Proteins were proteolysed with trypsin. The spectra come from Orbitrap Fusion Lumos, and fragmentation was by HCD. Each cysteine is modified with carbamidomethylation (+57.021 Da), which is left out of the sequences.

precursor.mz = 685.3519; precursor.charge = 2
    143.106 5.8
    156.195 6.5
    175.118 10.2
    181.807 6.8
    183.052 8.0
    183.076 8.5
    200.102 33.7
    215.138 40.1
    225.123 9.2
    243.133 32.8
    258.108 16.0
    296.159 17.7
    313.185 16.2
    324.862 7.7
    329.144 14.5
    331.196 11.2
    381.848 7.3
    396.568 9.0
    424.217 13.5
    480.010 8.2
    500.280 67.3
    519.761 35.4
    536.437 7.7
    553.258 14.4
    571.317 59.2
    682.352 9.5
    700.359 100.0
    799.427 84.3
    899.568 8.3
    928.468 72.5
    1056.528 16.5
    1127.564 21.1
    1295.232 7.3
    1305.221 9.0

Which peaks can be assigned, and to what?
175.12 is y(1); 500.28 is y(4); 571.32 is y(5); 700.36 is y(6); 799.43 is y(7); 928.47 is y(8); 1056.53 is y(9); 1127.56 is y(10); 243.13 is b(2); 682.35 is y(6)-18; 519.76 is y(9)-18(2+); 225.12 is b(2)-18; 296.16 is b(3)-18; 424.22 is b(4)-18; 553.26 is b(5)-18; 215.14 is a(2); 200.10 is internal AQ; 258.11 is internal QE; 313.19 is internal LAQ; 329.14 is internal AQE

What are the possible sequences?
ELAQEVEAPVER [almost certain]

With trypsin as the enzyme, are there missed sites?
It has none.

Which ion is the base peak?
The m/z 700.359 peak is y(6), meaning the last 6 residues (EAPVER), charge 1+.